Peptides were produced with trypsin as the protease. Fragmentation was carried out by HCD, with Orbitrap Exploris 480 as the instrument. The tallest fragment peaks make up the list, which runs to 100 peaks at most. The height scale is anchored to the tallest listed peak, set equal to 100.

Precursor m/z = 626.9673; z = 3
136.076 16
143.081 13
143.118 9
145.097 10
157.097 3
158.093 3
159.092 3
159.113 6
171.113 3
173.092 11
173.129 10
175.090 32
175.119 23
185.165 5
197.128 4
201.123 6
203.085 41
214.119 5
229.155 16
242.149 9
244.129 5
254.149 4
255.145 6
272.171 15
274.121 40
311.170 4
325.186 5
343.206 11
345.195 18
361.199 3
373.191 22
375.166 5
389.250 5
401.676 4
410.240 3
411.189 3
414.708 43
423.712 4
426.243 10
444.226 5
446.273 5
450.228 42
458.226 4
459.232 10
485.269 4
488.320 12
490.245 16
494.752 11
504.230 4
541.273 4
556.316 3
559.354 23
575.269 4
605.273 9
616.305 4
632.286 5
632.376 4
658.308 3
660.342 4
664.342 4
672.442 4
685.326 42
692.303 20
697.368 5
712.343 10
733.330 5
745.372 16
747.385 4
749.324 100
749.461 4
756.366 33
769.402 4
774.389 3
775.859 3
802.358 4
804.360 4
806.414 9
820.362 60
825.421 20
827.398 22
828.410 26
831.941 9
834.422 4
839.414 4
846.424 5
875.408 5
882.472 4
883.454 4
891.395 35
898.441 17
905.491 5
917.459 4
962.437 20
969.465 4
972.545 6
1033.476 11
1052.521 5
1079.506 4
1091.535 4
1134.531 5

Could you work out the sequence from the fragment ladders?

The precursor appears at m/z 626.9673 with charge 3+; its neutral mass is 1877.880 Da.

y-ion series, C-terminus onward, starting at 19.018 (water plus a proton):
y1 175.119: +156.101 = R
y2 272.171: +97.052 = P
y3 343.206: +71.035 = A
y4 490.245: +147.039 = M(+15.99)
y5 605.273: +115.028 = D
y6 692.303: +87.030 = S
y7 749.324: +57.021 = G
y8 820.362: +71.038 = A
y9 891.395: +71.033 = A
y10 962.437: +71.042 = A
y11 1033.476: +71.039 = A
y12 1134.531: +101.055 = T
Final y -> MH+: 744.36 = a gap of unknown composition

b series, read from the N-terminus, starting from a proton (1.007):
b2 203.085: +202.078 = a mass that would fit A + M, or C + V, or D + S, or T + T
b3 274.121: +71.036 = A
b4 373.191: +99.070 = V
b5 504.230: +131.039 = M
b6 575.269: +71.039 = A
b7 632.286: +57.017 = G
b8 745.372: +113.086 = L/I
b9 846.424: +101.052 = T
b10 917.459: +71.035 = A

Reading, N- to C-terminus: (202.078 Da)AVMAGLTAAAAGSDM[Oxidation]APR (unresolved stretches are given as masses). L stands for leucine or isoleucine, which have the same mass.

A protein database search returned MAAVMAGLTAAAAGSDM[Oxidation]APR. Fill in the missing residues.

202.078 Da is MA, whose residues add up to 202.078.
The whole peptide comes to 1877.880 Da, against 1877.880 measured.

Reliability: near certain
Peak identities:
175.119: y1
272.171: y2
343.206: y3
490.245: y4
605.273: y5
692.303: y6
749.324: y7
375.166: y7 2+
820.362: y8
891.395: y9
962.437: y10
1033.476: y11
1134.531: y12
203.085: b2
274.121: b3
373.191: b4
504.230: b5
575.269: b6
632.286: b7
745.372: b8
846.424: b9
917.459: b10
158.093: y1-NH3
255.145: y2-NH3
426.243: y4-CH4SO
541.273: y5-CH4SO
685.326: y7-CH4SO
756.366: y8-CH4SO
802.358: y8-H2O
401.676: y8-H2O 2+
827.398: y9-CH4SO
898.441: y10-CH4SO
828.410: b9-H2O
175.090: a2
345.195: a4
143.081: internal AA
143.118: internal AV-CO
145.097: internal TA-CO
171.113: internal AV
173.092: internal TA
214.119: internal AAA
242.149: internal AAV
244.129: internal TAA